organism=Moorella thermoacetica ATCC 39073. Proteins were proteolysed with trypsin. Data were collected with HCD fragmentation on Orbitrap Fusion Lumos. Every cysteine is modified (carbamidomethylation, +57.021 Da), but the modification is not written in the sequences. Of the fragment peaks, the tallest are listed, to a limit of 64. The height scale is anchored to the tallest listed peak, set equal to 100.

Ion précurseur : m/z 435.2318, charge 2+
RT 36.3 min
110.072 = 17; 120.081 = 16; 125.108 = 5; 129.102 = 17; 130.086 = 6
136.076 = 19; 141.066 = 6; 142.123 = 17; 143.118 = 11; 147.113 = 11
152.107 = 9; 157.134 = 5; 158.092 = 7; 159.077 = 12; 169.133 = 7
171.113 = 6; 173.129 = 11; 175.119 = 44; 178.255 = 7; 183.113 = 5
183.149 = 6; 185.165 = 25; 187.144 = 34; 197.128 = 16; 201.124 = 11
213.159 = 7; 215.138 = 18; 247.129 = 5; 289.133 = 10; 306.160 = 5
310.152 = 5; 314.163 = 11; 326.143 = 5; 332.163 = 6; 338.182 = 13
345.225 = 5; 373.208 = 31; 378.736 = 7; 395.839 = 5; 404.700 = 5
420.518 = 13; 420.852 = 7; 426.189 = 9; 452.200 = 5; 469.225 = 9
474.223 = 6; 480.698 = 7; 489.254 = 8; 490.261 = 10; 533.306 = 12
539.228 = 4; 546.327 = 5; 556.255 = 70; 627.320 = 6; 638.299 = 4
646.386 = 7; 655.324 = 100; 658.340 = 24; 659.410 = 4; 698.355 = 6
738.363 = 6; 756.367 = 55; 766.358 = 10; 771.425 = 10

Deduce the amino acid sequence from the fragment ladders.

Precursor (2+) at m/z 435.2318: neutral mass 868.449 Da.

Take water plus a proton (19.018) as the start and read the y series from the C-terminus:
y1 175.119: +156.101 = R
y2 306.160: +131.041 = M
y3 469.225: +163.065 = Y
y4 556.255: +87.030 = S
y5 655.324: +99.069 = V
y6 756.367: +101.043 = T
Remaining mass between the last y ion and MH+: 113.09 = L/I

The peptide in the match is LTVSYMR, at 868.448 Da by calculation. The ladders do not distinguish L from I.

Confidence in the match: high, 99%
What each peak is:
Y immonium	136.076
y1-NH3	158.092
int. TV-CO	173.129
y1	175.119
int. TV-H2O	183.113
a2	187.144
b2-H2O	197.128
int. TV	201.124
b2	215.138
y2-NH3	289.133
y2	306.160
y3-NH3	452.200
y3	469.225
y4-NH3	539.228
y4	556.255
y5-NH3	638.299
y5	655.324
y6-H2O	738.363
y6	756.367